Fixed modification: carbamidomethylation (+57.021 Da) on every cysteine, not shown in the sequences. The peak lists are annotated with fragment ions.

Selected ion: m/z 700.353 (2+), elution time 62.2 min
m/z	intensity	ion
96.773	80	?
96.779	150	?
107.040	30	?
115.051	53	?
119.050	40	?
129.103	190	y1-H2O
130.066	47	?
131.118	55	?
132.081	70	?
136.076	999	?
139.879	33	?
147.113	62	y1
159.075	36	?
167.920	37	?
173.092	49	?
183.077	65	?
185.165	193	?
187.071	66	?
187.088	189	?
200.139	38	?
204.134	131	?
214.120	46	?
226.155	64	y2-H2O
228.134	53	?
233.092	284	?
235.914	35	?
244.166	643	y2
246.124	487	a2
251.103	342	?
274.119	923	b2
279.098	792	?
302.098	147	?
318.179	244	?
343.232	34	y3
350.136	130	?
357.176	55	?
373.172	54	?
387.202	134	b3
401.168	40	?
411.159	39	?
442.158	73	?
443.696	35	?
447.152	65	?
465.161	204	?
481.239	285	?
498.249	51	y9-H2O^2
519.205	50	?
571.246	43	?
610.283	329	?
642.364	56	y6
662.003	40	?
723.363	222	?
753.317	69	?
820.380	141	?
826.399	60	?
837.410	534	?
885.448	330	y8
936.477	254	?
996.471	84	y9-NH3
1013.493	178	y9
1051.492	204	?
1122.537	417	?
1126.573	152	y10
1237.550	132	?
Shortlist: {"SWLQNENANVPK": "confident"}
Mods: none | Chemical formula: C61H94N18O20 | Matched intensity: 30% | Backbone bonds with an ion: 7 of 11 | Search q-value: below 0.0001 | Protein match: Phosphoserine aminotransferase (serC, P80862) | Location: 209-220 | Species: Bacillus subtilis
Probable second peptide in the scan: YDADVNLEYNGK (2+, m/z 700.82): y2 204.134, b2 279.098, y3 318.179, b3 350.136, b4 465.161, y4 481.239, y5 610.283, y6 723.363, y7 837.410, y8 936.477, y10 1122.537

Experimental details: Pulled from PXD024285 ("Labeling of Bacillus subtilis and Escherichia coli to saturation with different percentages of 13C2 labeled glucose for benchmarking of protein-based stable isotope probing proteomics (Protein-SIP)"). The study's record names Escherichia coli and Bacillus subtilis subsp. subtilis 6051-HGW. Conditions of this sample: strain: ATCC 6051; material: cells; medium: Bacillus minimal medium with glucose; treatment: glucose-2-13C labeling; dose: 0% 13C2 glucose (natural abundance). Peptides were produced with trypsin as the protease. Tandem mass spectra were obtained on Q Exactive Plus by means of HCD fragmentation.